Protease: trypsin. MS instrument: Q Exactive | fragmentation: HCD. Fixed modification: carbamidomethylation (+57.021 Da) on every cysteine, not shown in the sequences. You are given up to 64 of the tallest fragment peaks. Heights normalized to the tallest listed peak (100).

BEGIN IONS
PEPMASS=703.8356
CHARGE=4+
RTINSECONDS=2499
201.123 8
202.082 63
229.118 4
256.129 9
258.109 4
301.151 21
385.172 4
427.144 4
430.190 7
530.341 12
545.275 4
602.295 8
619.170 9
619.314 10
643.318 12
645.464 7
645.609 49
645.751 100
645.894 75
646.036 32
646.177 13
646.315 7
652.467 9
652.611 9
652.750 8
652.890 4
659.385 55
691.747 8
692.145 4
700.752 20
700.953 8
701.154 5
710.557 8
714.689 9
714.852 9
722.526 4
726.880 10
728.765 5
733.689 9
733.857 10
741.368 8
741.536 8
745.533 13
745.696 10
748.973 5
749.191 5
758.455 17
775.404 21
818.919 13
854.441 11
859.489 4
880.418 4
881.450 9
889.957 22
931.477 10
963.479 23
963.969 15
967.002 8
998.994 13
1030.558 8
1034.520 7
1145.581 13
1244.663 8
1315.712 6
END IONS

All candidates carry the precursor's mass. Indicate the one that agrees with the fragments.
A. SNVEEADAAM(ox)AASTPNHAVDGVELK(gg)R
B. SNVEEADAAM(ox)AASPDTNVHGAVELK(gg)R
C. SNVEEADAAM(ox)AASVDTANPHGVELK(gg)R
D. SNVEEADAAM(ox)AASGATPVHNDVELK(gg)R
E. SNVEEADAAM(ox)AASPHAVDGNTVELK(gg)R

E fits best. b and y ions that find a matching peak: 13 for A, 14 for B, 13 for C, 13 for D and 19 for E.

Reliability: 0.99
Fragment assignments: 202.082 b(2) | 659.385 y(4) | 963.479 y(17)^2 | 889.957 y(16)^2 | 775.404 y(13)^2 | 301.151 b(3) | 758.455 y(5) | 818.919 y(14)^2 | 1145.581 y(9) | 998.994 y(18)^2 | 530.341 y(3) | 854.441 y(15)^2 | 726.880 y(12)^2 | 931.477 y(17)-CH4SO^2 | 881.450 y(16)-NH3^2 | 256.129 int ASP | 1030.558 y(8) | 967.002 y(18)-CH4SO^2 | 1244.663 y(10) | 430.190 b(4) | 1034.520 y(19)^2 | 1315.712 y(11) | 258.109 int ADA | 859.489 y(6)